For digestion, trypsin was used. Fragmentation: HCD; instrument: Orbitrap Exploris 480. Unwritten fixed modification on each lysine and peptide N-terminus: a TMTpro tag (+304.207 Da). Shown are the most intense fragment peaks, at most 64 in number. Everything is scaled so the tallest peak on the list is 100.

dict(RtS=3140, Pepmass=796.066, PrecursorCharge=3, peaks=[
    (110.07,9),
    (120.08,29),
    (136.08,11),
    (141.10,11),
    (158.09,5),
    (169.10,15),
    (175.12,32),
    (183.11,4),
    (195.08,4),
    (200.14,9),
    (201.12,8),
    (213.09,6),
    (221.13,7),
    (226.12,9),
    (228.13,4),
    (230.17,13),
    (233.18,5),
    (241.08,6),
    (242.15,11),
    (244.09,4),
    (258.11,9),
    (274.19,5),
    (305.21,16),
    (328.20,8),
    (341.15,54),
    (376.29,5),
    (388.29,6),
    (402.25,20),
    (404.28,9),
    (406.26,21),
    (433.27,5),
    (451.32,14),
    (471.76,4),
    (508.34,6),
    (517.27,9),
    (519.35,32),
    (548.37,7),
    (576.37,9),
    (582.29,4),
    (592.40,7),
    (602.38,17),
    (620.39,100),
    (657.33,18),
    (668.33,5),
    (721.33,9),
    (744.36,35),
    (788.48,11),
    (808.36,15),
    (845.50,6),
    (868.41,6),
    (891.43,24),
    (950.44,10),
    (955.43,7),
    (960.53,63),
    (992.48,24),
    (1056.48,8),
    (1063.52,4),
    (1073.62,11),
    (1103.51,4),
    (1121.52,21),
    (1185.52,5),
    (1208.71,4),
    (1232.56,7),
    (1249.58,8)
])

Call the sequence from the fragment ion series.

The 3+ precursor ion, m/z 796.066, has neutral mass 2385.176 Da.

y series (read from the C-terminus; start 19.018, water plus a proton):
y1 175.12: +156.10 = R
y2 274.19: +99.07 = V
y3 402.25: +128.06 = Q
y4 517.27: +115.02 = D
y6 721.33: +204.06 = possibly C + T, or G + M(+15.99)
y7 808.36: +87.03 = S
y8 955.43: +147.07 = F
y9 1056.48: +101.05 = T
y10 1185.52: +129.04 = E
The whole peptide (MH+) lies 1200.66 above the last y ion, matching a gap, not read here

The b ions, taken from the N-terminus, build up from a proton (1.007):
b1 406.26: +405.25 = T with the terminal +304.21
b2 519.35: +113.09 = L/I
b3 620.39: +101.04 = T
b5 788.48: +168.09 = possibly A + P
b6 845.50: +57.02 = G
b7 960.53: +115.03 = D
b8 1073.62: +113.09 = L/I

Between the cleavages of b 1073.62 and y 1185.52, by the precursor mass: 128.05 = Q

These steps get as far as TLT<gap 168.09>GDLQETFS<gap 204.06>DQVR, leaving the gaps open. Mass does not tell L from I, so L stands for either.

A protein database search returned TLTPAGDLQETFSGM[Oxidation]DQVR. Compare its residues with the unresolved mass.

168.09: PA, 168.090 by calculation
204.06: GM[Oxidation], 204.057 by calculation
The peptide's calculated mass is 2385.181 Da.

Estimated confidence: firm
Labelled peaks:
* 120.08 = imm. F
* 141.10 = internal-PA-CO
* 158.09 = y1-NH3
* 169.10 = internal-PA
* 175.12 = y1
* 200.14 = internal-QV-CO
* 226.12 = internal-PAG
* 228.13 = internal-QV
* 242.15 = internal-LQ
* 244.09 = internal-DQ
* 258.11 = internal-QE
* 274.19 = y2
* 305.21 = whole tag
* 341.15 = internal-PAGD
* 402.25 = y3
* 406.26 = b1
* 517.27 = y4
* 519.35 = b2
* 582.29 = internal-PAGDLQ
* 592.40 = a3
* 602.38 = b3-H2O
* 620.39 = b3
* 657.33 = y6-CH4SO
* 721.33 = y6
* 744.36 = y7-CH4SO
* 788.48 = b5
* 808.36 = y7
* 845.50 = b6
* 891.43 = y8-CH4SO
* 955.43 = y8
* 960.53 = b7
* 992.48 = y9-CH4SO
* 1056.48 = y9
* 1073.62 = b8
* 1121.52 = y10-CH4SO
* 1185.52 = y10
* 1249.58 = y11-CH4SO